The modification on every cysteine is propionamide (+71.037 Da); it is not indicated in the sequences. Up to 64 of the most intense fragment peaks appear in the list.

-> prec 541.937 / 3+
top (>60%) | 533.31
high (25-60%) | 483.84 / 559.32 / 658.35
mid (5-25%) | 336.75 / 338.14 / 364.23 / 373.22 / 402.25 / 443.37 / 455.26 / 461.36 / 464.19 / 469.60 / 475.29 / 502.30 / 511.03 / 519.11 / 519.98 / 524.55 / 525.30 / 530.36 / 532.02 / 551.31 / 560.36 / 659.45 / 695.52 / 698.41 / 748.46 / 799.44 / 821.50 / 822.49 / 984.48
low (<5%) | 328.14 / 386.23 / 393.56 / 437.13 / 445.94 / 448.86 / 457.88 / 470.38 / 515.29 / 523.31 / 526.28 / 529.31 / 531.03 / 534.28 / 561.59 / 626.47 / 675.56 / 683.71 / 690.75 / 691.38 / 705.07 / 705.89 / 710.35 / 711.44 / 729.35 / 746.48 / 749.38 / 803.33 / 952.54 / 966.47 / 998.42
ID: KDYHQMYVGEVVR
Confidence: confident
Could also be: none in contention
Calculated mass: 1622.7875 Da
Cleavages seen: 7 of 12
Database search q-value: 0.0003
Order not fixed by the main ion series: D2-Q5, V11-R13
Annotation: y3 (373.22) | b6++ or y7-H2O++ (402.25) | b7++ (483.84) | y4 (502.30) | y9-H2O++ (532.02) | b8++ (533.31) | y5 (559.32) | y5 iso1 (560.36) | y6 (658.35) | y6 iso1 (659.45) | y12++ (748.46) | b6 (803.33) | y7 (821.50) | y7 iso1 (822.49) | y8 (952.54) | b7 (966.47)

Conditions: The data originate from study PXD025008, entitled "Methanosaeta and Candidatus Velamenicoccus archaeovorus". The sample: run type: fraction series; organism: Methanosaeta and Candidatus Velamenicoccus archaeovorus (enrichment culture); material: cells; medium: methanogenic medium with limonene as carbon source; fraction: gel slice 10. Proteins were cut into peptides with trypsin. The mass spectrometer used was LTQ Orbitrap Velos, with CID as the fragmentation method. Expect fragment mass errors of up to 0.5 m/z.